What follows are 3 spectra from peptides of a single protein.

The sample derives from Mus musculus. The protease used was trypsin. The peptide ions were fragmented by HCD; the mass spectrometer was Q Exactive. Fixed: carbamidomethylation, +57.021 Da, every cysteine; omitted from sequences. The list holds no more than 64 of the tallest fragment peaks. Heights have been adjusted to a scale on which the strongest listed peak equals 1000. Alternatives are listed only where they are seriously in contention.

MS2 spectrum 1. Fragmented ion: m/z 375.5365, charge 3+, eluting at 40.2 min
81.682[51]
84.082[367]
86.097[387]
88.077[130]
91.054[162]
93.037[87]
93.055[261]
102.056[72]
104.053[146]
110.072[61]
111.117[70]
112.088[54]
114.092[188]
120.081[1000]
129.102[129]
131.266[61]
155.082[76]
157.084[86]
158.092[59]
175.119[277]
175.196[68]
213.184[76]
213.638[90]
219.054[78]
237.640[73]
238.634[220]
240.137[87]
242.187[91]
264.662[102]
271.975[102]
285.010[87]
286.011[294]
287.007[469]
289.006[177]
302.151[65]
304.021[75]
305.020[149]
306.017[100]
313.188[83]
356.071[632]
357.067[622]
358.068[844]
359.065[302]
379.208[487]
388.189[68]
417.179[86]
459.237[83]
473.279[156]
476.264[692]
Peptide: LKEMFPGFR
Probability correct: 95%
Not ruled out: nothing close
Peak assignments: [(120.081, "imm(F)"), (476.264, "y4"), (379.208, "y3"), (86.097, "imm(L/I)"), (84.082, "imm(K-NH3)"), (175.119, "y1"), (238.634, "y4++"), (104.053, "imm(M)"), (242.187, "b2"), (459.237, "y4-NH3"), (102.056, "imm(E)"), (302.151, "int FPG"), (158.092, "y1-NH3"), (112.088, "imm(R-NH3)")]

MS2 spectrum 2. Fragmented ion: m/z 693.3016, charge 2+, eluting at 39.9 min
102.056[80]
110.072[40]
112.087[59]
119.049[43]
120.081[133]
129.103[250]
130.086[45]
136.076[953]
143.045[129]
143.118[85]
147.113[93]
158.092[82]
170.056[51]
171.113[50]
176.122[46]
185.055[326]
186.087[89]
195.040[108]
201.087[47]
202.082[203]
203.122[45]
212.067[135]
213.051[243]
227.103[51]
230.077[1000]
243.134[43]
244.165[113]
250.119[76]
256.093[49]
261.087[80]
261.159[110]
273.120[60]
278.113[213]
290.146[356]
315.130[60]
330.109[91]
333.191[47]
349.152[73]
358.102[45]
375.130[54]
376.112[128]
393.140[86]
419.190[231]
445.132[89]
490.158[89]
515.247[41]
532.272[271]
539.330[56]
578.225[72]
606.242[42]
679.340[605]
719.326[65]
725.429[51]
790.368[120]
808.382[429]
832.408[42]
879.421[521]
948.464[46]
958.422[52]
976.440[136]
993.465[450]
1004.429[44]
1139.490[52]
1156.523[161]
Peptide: DNYNAEFLEDR
Probability correct: 99%
Not ruled out: nothing close
Peak assignments: [(230.077, "b2"), (136.076, "imm(Y)"), (679.340, "y5"), (879.421, "y7"), (993.465, "y8"), (808.382, "y6"), (290.146, "y2"), (532.272, "y4"), (213.051, "b2-NH3"), (419.190, "y3"), (278.113, "int NY"), (202.082, "a2"), (1156.523, "y9"), (976.440, "y8-NH3"), (212.067, "b2-H2O"), (120.081, "imm(F)"), (376.112, "b3-NH3"), (790.368, "y6-H2O"), (261.159, "int FL"), (490.158, "b4-NH3"), (186.087, "int NA"), (393.140, "b3"), (158.092, "y1-NH3"), (102.056, "imm(E)"), (250.119, "int NY-CO"), (349.152, "int YNA"), (578.225, "b5"), (273.120, "y2-NH3"), (315.130, "int NAE"), (112.087, "imm(R-NH3)"), (375.130, "b3-H2O"), (1139.490, "y9-NH3"), (201.087, "int AE"), (243.134, "int LE"), (515.247, "y4-NH3")]

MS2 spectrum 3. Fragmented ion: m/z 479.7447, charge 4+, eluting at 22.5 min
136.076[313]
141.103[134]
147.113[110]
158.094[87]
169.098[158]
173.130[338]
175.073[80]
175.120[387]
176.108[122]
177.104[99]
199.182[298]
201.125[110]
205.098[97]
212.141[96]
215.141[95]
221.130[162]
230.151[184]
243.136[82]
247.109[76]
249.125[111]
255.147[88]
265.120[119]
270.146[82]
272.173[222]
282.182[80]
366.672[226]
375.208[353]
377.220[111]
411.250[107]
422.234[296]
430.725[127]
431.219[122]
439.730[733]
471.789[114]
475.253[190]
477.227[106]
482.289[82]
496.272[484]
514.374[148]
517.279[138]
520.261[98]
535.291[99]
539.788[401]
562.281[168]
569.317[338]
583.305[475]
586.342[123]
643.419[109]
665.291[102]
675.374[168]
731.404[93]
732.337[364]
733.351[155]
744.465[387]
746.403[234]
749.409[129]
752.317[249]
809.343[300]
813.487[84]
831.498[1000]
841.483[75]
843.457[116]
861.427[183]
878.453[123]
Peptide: TKFTGTDSSIEYSARPR
Probability correct: 99%
Not ruled out: nothing close
Peak assignments: [(439.730, "y7++"), (496.272, "y8++"), (583.305, "y10++"), (539.788, "y9++"), (175.120, "y1"), (375.208, "y6++"), (173.130, "int SI-CO"), (569.317, "y5-NH3"), (136.076, "imm(Y)"), (272.173, "y2"), (230.151, "b2"), (861.427, "y7-NH3"), (221.130, "int FT-CO"), (733.351, "b7-H2O"), (517.279, "b5-H2O"), (749.409, "y6"), (430.725, "y7-H2O++"), (586.342, "y5"), (878.453, "y7"), (431.219, "y7-NH3++"), (249.125, "int FT"), (377.220, "b3"), (201.125, "int SI"), (411.250, "y3-NH3"), (535.291, "b5"), (212.141, "b2-H2O"), (215.141, "int IE-CO"), (731.404, "y6-H2O"), (255.147, "y2-NH3"), (158.094, "y1-NH3"), (482.289, "y4-NH3"), (243.136, "int IE"), (175.073, "int SS")]

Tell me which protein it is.
Sorting nexin-16 (Snx16, Q8C080).

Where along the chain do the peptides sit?
TKFTGTDSSIEYSARPR (75-91), LKEMFPGFR (155-163), DNYNAEFLEDR (174-184).

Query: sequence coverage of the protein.
Covered residues: 37/344 (11%).